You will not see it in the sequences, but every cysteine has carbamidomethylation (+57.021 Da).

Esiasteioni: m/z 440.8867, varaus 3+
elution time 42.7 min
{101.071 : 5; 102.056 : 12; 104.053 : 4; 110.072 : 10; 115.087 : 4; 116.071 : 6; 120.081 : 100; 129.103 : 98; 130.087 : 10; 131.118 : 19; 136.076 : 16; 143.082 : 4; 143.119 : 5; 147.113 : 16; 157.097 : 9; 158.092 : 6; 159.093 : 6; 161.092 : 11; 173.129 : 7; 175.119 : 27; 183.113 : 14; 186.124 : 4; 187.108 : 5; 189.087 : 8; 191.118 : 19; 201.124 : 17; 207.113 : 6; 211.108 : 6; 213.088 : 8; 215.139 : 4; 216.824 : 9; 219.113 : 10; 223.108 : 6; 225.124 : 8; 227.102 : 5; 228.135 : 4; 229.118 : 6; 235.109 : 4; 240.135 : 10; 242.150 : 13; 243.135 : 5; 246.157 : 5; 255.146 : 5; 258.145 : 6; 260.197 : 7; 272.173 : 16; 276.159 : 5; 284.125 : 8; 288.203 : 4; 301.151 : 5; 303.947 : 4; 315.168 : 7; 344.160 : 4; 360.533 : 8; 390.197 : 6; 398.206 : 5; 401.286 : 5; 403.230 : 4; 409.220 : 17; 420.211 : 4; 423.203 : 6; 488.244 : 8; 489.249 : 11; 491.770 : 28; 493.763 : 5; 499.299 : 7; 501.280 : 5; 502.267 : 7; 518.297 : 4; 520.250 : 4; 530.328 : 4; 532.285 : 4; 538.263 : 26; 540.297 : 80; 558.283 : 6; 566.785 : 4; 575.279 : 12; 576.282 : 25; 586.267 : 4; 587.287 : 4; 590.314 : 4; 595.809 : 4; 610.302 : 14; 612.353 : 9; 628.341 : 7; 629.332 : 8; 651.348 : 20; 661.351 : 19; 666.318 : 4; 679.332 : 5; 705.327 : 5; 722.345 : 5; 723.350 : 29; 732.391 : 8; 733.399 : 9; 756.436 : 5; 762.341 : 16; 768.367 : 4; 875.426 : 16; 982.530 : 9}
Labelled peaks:
imm(E) 102.056
y1-H2O+ 129.103
y1-NH3+ 130.087
y1+ 147.113
imm(W) 159.093
a2+ 161.092
b2+ 189.087
y2-H2O+ 258.145
y2+ 276.159
y5-H2O++ 344.160
y3+ 390.197
y8++ 502.267
y9-NH3++ 558.283
y9++ 566.785
y4+ 576.282
y10++ 610.302
y5+ 705.327
y6+ 762.341
y7+ 875.426
Top candidate: TSEKLGEWNEK (prob. 0.90)
Mods: none | Monoisotopic mass: 1319.6357 Da | Backbone bonds with an ion: 10 of 10 | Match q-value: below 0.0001 | Protein match: Tumor protein D54 (Tpd52l2, Q9CYZ2) | Residues: 109-119 | Stretches of unproven order: none
Probable co-eluting peptide: IQPPEKEGGLPR (3+, m/z 440.91): y1+ 175.119, b2+ 242.150, y2+ 272.173, y5+ 499.299, y6+ 628.341, y7+ 756.436, y9+ 982.530

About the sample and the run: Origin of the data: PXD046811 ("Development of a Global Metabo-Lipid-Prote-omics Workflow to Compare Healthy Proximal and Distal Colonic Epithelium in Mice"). Taxon: Mus musculus. The sample: genotype: wild type; health: healthy. Enzymatic digestion was performed using trypsin. Instrument: Q Exactive HF-X, HCD.